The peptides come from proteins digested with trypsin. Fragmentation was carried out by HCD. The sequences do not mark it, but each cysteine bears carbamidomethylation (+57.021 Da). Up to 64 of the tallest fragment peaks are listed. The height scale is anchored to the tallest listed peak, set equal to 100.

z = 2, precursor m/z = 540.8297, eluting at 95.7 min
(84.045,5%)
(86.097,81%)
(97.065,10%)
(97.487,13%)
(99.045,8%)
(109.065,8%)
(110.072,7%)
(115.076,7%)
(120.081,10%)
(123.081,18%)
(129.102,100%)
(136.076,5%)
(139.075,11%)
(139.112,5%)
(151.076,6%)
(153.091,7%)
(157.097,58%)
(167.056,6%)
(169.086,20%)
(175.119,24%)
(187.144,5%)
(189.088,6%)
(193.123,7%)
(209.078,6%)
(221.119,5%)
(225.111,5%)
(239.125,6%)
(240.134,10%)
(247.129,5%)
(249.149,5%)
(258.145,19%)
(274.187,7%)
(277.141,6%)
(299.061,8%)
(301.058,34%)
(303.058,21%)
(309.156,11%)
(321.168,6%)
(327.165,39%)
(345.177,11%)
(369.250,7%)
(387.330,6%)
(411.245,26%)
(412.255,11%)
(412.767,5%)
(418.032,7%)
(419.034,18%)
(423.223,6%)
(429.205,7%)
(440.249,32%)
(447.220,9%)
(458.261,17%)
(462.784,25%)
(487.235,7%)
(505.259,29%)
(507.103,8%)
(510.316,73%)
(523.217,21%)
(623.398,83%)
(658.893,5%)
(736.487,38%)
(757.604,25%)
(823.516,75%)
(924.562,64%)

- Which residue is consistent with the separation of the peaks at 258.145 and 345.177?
  Subtraction gives 87.032, which matches the residue mass of serine (S) (87.032).

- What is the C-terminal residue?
  Arginine [R].

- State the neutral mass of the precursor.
  Subtract 1.00728 from the m/z and multiply the result by 2: 1079.645 Da.

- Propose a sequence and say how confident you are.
  1. [+43.0058]-ITSLIVHVR (confidence 99%)

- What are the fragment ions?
  86.097	L/I immonium
110.072	H immonium
129.102	a1
157.097	b1
175.119	y1
189.088	int TS
240.134	b2-H2O
258.145	b2
274.187	y2
327.165	b3-H2O
345.177	b3
411.245	y3
440.249	b4-H2O
458.261	b4
462.784	y8++
510.316	y4
623.398	y5
736.487	y6
823.516	y7
924.562	y8

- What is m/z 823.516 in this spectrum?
  That peak, m/z 823.516, is y7: the last 7 residues (SLIVHVR), charge 1+.